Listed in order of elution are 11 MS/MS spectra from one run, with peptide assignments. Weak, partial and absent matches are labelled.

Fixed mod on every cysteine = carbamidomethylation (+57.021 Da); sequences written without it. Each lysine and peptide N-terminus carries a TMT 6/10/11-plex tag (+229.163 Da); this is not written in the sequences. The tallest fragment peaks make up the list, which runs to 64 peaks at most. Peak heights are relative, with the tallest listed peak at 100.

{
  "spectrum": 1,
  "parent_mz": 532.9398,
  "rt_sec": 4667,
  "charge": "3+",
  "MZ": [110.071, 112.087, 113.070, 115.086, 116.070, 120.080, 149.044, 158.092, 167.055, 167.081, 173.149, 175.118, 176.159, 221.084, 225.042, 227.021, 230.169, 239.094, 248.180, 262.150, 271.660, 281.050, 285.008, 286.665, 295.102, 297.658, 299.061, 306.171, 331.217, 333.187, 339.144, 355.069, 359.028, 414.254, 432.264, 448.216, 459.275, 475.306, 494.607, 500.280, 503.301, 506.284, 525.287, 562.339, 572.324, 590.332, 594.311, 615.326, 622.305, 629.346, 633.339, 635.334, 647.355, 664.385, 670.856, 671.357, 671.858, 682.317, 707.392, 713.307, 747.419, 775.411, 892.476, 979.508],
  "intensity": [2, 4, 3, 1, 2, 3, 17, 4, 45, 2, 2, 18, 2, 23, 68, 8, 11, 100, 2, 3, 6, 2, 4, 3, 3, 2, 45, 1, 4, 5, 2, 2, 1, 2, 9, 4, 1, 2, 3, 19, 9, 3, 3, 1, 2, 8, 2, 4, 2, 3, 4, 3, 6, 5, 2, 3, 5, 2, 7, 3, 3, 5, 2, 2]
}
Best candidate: TTASGQLS(ph)PNRR - very strong
Assignments:
- 175.118: y1
- 271.660: y4(2+)
- 331.217: b1
- 432.264: b2
- 503.301: b3
- 590.332: b4
- 647.355: b5
- 775.411: b6
- 158.092: y1-NH3
- 525.287: y4-NH3
- 306.171: y5-H3PO4(2+)
- 414.254: b2-H2O
- 572.324: b4-H2O
- 629.346: b5-H2O
- 475.306: a3
- 562.339: a4
- 747.419: a6
- 500.280: prec-H3PO4(3+)
- 112.087: imm. R-NH3
- 230.169: tag ion

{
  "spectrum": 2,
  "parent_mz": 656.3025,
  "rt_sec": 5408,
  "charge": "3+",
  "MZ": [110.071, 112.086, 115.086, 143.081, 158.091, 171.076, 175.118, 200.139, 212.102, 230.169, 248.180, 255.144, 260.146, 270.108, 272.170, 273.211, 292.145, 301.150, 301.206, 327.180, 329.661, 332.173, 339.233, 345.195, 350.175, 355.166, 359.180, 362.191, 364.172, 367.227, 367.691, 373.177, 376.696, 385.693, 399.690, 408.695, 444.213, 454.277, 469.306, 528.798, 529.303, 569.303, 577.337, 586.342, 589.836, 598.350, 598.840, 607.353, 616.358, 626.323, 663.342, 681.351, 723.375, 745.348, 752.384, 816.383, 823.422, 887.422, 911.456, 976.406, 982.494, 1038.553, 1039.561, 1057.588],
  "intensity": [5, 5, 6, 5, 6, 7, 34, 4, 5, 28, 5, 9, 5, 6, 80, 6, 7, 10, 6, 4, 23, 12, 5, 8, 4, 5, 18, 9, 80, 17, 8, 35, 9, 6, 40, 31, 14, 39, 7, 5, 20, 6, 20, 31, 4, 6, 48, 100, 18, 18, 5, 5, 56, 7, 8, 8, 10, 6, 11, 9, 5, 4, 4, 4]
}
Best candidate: HSM(ox)GSAAASTPGDIS(ph)PR - very strong
Assignments:
- 175.118: y1
- 272.170: y2
- 367.227: b1
- 301.150: b3(2+)
- 329.661: b4(2+)
- 745.348: b5
- 373.177: b5(2+)
- 816.383: b6
- 408.695: b6(2+)
- 887.422: b7
- 444.213: b7(2+)
- 158.091: y1-NH3
- 255.144: y2-NH3
- 454.277: y4-H3PO4
- 569.303: y5-H3PO4
- 626.323: y6-H3PO4
- 723.375: y7-H3PO4
- 362.191: y7-H3PO4(2+)
- 911.456: y9-H3PO4
- 982.494: y10-H3PO4
- 292.145: b3-H2O(2+)
- 681.351: b5-CH4SO
- 364.172: b5-H2O(2+)
- 752.384: b6-CH4SO
- 399.690: b6-H2O(2+)
- 823.422: b7-CH4SO
- 339.233: a1
- 115.086: int. AA-CO
- 143.081: int. AA
- 270.108: int. PGD
- 110.071: imm. H
- 112.086: imm. R-NH3
- 230.169: tag ion

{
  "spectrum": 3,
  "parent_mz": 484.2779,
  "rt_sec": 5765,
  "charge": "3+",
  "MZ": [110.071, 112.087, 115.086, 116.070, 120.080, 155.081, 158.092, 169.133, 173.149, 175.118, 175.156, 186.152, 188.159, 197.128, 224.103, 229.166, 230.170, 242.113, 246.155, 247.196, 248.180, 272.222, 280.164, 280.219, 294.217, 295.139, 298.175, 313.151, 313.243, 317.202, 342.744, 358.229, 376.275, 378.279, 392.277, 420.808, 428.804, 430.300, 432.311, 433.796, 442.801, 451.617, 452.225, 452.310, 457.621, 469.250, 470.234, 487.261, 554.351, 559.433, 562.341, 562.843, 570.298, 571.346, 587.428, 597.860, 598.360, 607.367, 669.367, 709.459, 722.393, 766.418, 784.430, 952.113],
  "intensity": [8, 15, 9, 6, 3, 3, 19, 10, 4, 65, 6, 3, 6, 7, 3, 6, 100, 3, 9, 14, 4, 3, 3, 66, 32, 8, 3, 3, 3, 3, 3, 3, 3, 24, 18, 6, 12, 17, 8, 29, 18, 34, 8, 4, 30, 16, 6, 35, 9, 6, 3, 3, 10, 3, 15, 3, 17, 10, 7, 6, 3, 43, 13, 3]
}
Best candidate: KPVT(ph)PGSAR - very strong
Assignments:
- 175.118: y1
- 246.155: y2
- 487.261: y5
- 587.428: b1
- 294.217: b1(2+)
- 342.744: b2(2+)
- 392.277: b3(2+)
- 158.092: y1-NH3
- 469.250: y5-H2O
- 470.234: y5-NH3
- 570.298: y6-H3PO4
- 669.367: y7-H3PO4
- 766.418: y8-H3PO4
- 433.796: b4-H3PO4(2+)
- 554.351: b7-H3PO4(2+)
- 559.433: a1
- 451.617: prec-H3PO4(3+)
- 155.081: int. PG
- 169.133: int. PV-CO
- 197.128: int. PV
- 224.103: int. PGS-H2O
- 242.113: int. PGS
- 313.151: int. PGSA
- 112.087: imm. R-NH3
- 230.170: tag ion

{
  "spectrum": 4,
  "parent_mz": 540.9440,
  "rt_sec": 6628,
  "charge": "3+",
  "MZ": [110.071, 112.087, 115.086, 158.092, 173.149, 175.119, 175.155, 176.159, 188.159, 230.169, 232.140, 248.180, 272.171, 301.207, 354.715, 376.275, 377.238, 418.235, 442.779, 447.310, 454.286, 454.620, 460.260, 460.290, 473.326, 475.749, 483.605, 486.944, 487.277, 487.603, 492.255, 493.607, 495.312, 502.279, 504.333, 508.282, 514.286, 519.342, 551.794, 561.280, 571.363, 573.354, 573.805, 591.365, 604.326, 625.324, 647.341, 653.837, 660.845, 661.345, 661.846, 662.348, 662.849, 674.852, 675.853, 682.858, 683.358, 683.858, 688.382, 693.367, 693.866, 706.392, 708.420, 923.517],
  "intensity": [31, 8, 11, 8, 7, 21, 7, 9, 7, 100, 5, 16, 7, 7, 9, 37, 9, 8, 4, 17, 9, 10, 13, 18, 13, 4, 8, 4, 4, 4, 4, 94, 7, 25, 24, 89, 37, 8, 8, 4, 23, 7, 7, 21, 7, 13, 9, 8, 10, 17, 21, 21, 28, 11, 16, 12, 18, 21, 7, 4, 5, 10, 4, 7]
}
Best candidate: FGTS(ph)GRDSGAK - moderate / FGT(ph)SGRDSGAK - very weak
Too few site-determining ions to place the modification firmly.
Assignments for the first candidate:
- 376.275: y1
- 447.310: y2
- 504.333: y3
- 591.365: y4
- 706.392: y5
- 460.260: y7(2+)
- 377.238: b1
- 573.354: y4-H2O
- 688.382: y5-H2O
- 573.805: y10-H3PO4(2+)
- 604.326: b4-H3PO4
- 661.345: b5-H3PO4
- 508.282: prec-H3PO4(3+)
- 112.087: imm. R-NH3
- 230.169: tag ion

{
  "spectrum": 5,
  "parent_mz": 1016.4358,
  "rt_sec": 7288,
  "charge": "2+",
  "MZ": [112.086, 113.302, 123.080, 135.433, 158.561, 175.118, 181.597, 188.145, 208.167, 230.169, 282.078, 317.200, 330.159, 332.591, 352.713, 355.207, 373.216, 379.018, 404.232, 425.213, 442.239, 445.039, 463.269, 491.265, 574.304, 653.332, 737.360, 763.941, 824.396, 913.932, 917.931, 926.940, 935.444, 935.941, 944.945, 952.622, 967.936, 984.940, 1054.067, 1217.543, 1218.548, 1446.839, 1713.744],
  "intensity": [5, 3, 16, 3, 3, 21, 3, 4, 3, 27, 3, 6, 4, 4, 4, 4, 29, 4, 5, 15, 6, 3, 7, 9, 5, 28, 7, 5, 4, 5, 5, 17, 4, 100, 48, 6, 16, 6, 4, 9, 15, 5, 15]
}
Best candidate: SSSM(ox)YSYTEPNS(ph)PTR - very strong
Assignments:
- 175.118: y1
- 373.216: y3
- 317.200: b1
- 404.232: b2
- 491.265: b3
- 355.207: y3-H2O
- 442.239: y4-H3PO4
- 653.332: y6-H3PO4
- 574.304: b4-CH4SO
- 737.360: b5-CH4SO
- 824.396: b6-CH4SO
- 1217.543: b9-CH4SO
- 463.269: a3
- 112.086: imm. R-NH3
- 230.169: tag ion

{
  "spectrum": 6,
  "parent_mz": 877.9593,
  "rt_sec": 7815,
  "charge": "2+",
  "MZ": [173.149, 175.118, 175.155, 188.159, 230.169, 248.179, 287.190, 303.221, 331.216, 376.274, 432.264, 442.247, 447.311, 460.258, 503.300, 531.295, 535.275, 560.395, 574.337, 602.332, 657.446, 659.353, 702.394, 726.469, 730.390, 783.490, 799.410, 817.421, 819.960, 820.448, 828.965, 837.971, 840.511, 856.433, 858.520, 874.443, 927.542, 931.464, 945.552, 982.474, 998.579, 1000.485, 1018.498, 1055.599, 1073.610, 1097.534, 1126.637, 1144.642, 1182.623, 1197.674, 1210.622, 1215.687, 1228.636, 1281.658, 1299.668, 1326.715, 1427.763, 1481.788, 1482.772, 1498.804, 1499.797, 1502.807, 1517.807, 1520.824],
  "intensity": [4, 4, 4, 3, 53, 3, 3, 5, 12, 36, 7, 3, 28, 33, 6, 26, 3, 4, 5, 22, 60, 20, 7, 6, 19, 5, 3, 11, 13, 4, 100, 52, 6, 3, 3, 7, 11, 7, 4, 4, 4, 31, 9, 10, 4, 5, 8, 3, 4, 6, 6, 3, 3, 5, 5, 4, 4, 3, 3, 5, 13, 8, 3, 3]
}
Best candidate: TEAAGASGGS(ph)PLAK - very strong
Assignments:
- 376.274: y1
- 447.311: y2
- 560.395: y3
- 657.446: y4
- 331.216: b1
- 460.258: b2
- 531.295: b3
- 602.332: b4
- 659.353: b5
- 730.390: b6
- 817.421: b7
- 874.443: b8
- 931.464: b9
- 726.469: y5-H3PO4
- 783.490: y6-H3PO4
- 840.511: y7-H3PO4
- 927.542: y8-H3PO4
- 998.579: y9-H3PO4
- 1055.599: y10-H3PO4
- 1126.637: y11-H3PO4
- 1197.674: y12-H3PO4
- 1326.715: y13-H3PO4
- 442.247: b2-H2O
- 799.410: b7-H2O
- 856.433: b8-H2O
- 1000.485: b10-H3PO4
- 1097.534: b11-H3PO4
- 1210.622: b12-H3PO4
- 1281.658: b13-H3PO4
- 303.221: a1
- 432.264: a2
- 503.300: a3
- 574.337: a4
- 702.394: a6
- 828.965: prec-H3PO4(2+)
- 230.169: tag ion

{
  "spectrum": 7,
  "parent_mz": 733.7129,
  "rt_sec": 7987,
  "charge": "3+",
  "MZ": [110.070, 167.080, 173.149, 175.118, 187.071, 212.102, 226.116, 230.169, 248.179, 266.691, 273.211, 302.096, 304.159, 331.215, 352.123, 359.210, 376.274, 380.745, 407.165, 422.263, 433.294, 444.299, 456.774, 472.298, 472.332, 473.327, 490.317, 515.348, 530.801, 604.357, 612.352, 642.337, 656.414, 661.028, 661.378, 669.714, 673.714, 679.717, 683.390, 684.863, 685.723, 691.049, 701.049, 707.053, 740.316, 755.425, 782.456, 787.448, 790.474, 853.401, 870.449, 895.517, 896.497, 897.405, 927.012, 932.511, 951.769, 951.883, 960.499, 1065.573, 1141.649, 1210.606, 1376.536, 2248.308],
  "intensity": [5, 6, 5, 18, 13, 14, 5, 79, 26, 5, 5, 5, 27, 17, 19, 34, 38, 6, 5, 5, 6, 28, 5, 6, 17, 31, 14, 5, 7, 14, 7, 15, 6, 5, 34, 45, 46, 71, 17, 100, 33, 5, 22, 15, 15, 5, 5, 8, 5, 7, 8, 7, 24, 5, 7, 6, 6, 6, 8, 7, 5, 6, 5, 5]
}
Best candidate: EIM(ox)GAVNPNST(ph)VERK - strong / EIM(ox)GAVNPNS(ph)TVERK - very weak
Too few site-determining ions to place the modification firmly.
Assignments for the first candidate:
- 376.274: y1
- 266.691: y2(2+)
- 331.215: y3(2+)
- 380.745: y4(2+)
- 359.210: b1
- 472.298: b2
- 960.499: b7
- 515.348: y2-NH3
- 422.263: y5-H3PO4(2+)
- 1141.649: y8-H3PO4
- 612.352: b4-CH4SO
- 683.390: b5-CH4SO
- 782.456: b6-CH4SO
- 896.497: b7-CH4SO
- 444.299: a2
- 701.049: prec-H3PO4(3+)
- 230.169: tag ion

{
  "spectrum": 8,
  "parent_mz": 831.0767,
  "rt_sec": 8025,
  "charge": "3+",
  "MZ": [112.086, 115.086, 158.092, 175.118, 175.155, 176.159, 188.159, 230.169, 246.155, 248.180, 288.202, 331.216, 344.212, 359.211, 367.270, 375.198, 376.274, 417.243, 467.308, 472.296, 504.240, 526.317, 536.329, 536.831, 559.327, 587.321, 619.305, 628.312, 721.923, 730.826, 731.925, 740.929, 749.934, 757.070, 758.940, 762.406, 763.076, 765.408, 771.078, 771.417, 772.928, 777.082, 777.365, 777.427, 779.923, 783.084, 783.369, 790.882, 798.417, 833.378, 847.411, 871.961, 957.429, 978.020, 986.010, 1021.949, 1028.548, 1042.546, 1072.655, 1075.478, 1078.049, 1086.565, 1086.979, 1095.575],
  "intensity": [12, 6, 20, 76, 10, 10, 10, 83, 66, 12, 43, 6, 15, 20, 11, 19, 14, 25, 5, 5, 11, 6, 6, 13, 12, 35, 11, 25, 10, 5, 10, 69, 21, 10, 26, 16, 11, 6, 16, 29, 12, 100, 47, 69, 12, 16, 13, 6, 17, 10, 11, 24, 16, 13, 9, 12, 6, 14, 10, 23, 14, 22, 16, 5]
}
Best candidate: ELDM(ox)TKS(ph)RELTEEEAR - strong / ELDM(ox)T(ph)KSRELTEEEAR - very weak
Too few site-determining ions to place the modification firmly.
Assignments for the first candidate:
- 175.118: y1
- 246.155: y2
- 375.198: y3
- 504.240: y4
- 847.411: y7
- 359.211: b1
- 472.296: b2
- 587.321: b3
- 158.092: y1-NH3
- 779.923: y11-H3PO4(2+)
- 331.216: a1
- 559.327: a3
- 798.417: prec-H3PO4(3+)
- 112.086: imm. R-NH3
- 230.169: tag ion

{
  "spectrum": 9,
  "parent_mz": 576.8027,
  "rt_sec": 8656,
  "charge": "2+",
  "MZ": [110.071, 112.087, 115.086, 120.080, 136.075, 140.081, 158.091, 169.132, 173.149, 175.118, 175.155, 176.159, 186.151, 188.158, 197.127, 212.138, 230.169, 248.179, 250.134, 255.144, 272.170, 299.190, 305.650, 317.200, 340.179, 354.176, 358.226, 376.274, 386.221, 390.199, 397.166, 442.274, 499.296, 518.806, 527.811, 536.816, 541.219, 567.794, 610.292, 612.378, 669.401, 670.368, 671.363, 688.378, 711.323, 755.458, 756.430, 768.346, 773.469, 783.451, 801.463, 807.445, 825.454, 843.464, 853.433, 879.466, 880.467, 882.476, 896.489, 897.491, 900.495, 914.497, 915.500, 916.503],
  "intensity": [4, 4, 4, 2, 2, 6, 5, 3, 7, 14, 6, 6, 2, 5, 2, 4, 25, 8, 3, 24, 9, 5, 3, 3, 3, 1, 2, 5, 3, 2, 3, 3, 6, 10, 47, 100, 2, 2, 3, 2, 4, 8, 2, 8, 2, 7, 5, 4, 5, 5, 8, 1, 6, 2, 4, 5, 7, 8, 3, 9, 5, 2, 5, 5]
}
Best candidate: S(ph)SGLGGLPR - strong
Assignments:
- 175.118: y1
- 272.170: y2
- 442.274: y4
- 499.296: y5
- 612.378: y6
- 669.401: y7
- 756.430: y8
- 397.166: b1
- 541.219: b3
- 711.323: b5
- 768.346: b6
- 158.091: y1-NH3
- 255.144: y2-NH3
- 386.221: b2-H3PO4
- 670.368: b6-H3PO4
- 783.451: b7-H3PO4
- 527.811: prec-H3PO4(2+)
- 567.794: prec-H2O(2+)
- 112.087: imm. R-NH3
- 230.169: tag ion

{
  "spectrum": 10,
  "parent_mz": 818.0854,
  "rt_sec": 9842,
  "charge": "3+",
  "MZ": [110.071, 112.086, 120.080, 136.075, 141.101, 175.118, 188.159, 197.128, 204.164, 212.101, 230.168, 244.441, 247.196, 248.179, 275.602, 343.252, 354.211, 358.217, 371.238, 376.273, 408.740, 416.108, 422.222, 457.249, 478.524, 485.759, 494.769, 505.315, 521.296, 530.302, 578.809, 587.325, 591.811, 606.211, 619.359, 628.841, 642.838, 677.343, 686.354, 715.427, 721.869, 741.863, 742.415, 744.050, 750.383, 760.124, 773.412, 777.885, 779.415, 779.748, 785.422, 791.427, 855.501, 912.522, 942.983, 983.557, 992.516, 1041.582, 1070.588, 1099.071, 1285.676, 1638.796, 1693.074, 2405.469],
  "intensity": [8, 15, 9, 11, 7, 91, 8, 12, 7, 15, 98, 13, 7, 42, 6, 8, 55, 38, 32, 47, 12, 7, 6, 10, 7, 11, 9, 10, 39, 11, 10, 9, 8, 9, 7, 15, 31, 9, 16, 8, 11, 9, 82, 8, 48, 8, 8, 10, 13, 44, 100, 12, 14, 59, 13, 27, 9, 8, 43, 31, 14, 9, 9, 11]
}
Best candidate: LTRDES(ph)GVSQSAGLGGTGVPVR - very strong
Assignments:
- 175.118: y1
- 371.238: y3
- 742.415: y8
- 855.501: y9
- 912.522: y10
- 983.557: y11
- 1070.588: y12
- 1285.676: y14
- 343.252: b1
- 715.427: b4
- 358.217: b4(2+)
- 354.211: y3-NH3
- 457.249: b6-H3PO4(2+)
- 485.759: b7-H3PO4(2+)
- 578.809: b9-H3PO4(2+)
- 642.838: b10-H3PO4(2+)
- 686.354: b11-H3PO4(2+)
- 721.869: b12-H3PO4(2+)
- 750.383: b13-H3PO4(2+)
- 942.983: b18-H3PO4(2+)
- 992.516: b19-H3PO4(2+)
- 785.422: prec-H3PO4(3+)
- 197.128: int. VP
- 112.086: imm. R-NH3
- 230.168: tag ion

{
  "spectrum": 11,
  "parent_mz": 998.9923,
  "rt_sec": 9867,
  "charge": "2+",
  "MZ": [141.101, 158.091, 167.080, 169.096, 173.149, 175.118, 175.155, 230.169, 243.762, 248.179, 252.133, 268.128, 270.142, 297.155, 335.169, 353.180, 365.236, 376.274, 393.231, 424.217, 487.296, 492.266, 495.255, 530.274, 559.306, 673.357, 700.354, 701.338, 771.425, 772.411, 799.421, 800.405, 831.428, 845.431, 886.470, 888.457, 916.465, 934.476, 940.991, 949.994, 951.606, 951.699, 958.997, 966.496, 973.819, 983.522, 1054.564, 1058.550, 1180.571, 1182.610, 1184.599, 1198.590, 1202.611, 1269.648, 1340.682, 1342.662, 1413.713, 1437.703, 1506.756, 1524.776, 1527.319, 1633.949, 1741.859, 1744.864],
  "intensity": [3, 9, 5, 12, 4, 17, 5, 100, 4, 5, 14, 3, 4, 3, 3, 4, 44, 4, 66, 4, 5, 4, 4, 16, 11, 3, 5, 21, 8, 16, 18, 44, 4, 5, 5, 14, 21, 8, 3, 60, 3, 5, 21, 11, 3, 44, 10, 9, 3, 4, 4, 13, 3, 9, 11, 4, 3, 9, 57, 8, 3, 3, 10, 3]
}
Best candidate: YPS(ph)ASGAAPPSAAASLGGR - strong
Assignments:
- 175.118: y1
- 886.470: y10
- 983.522: y11
- 492.266: y11(2+)
- 1054.564: y12
- 1182.610: y14
- 1269.648: y15
- 1340.682: y16
- 393.231: b1
- 158.091: y1-NH3
- 966.496: y11-NH3
- 1506.756: y18-H3PO4
- 559.306: b3-H3PO4
- 845.431: b7-H3PO4
- 916.465: b8-H3PO4
- 365.236: a1
- 949.994: prec-H3PO4(2+)
- 141.101: int. AP-CO
- 169.096: int. AP
- 297.155: int. GAAP
- 353.180: int. APPS
- 424.217: int. PPSAA
- 495.255: int. PPSAAA
- 230.169: tag ion

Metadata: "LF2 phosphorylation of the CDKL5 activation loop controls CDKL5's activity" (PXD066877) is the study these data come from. Sample: Chlamydomonas reinhardtii. Enzymatic digestion was performed using trypsin. Fragmented using HCD.